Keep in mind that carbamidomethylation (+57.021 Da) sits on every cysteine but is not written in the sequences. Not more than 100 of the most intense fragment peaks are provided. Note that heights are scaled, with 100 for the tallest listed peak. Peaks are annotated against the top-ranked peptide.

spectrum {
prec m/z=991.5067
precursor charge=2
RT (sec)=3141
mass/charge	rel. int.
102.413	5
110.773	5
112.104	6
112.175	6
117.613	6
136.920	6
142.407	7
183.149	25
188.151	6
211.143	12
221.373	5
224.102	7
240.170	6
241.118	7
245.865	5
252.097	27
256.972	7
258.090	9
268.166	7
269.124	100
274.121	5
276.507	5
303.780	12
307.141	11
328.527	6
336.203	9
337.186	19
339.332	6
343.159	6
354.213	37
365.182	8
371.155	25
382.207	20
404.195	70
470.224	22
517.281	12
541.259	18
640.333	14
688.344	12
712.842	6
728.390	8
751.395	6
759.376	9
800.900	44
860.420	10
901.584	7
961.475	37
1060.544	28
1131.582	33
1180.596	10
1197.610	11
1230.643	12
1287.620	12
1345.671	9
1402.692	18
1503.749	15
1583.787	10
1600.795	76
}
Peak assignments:
m/z 307.141: y2+ +CK
m/z 404.195: y3+ +P
m/z 517.281: y4+ +L
m/z 688.344: y6+ +GN
m/z 759.376: y7+ +A
m/z 860.420: y8+ +T
m/z 961.475: y9+ +T
m/z 1060.544: y10+ +V
m/z 1131.582: y11+ +A
m/z 1230.643: y12+ +V
m/z 1345.671: y13+ +D
m/z 1402.692: y14+ +G
m/z 1503.749: y15+ +T
m/z 1600.795: y16+ +P
m/z 800.900: y16++
m/z 269.124: b3+ +NGP
m/z 382.207: b4+ +L
m/z 1583.787: y16-NH3+
m/z 252.097: b3-NH3+
m/z 365.182: b4-NH3+
m/z 354.213: a4+
m/z 183.149: int. PL-CO
m/z 211.143: int. PL
m/z 258.090: int. PC
m/z 268.166: int. GPL
m/z 343.159: int. GDVA
m/z 371.155: int. PTGD
m/z 470.224: int. PTGDV
m/z 541.259: int. PTGDVA
Proposed sequence: NGPLPTGDVAVTTAGNLPCK
Reliability: 99%
Calculated monoisotopic mass: 1980.9939 Da
Intensity explained: 76%
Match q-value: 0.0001
Protein: Uncharacterized protein LOC116306030 (LOC116306030, A0A6P8IXT6)
Location: 109-128

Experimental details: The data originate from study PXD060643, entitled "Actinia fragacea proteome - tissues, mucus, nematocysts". Biological source: Actinia fragacea. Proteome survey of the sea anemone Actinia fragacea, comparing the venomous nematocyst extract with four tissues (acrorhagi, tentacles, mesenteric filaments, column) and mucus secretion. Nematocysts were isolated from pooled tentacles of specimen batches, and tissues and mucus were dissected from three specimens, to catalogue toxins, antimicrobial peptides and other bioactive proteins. enzyme=trypsin. Measured on Q Exactive HF.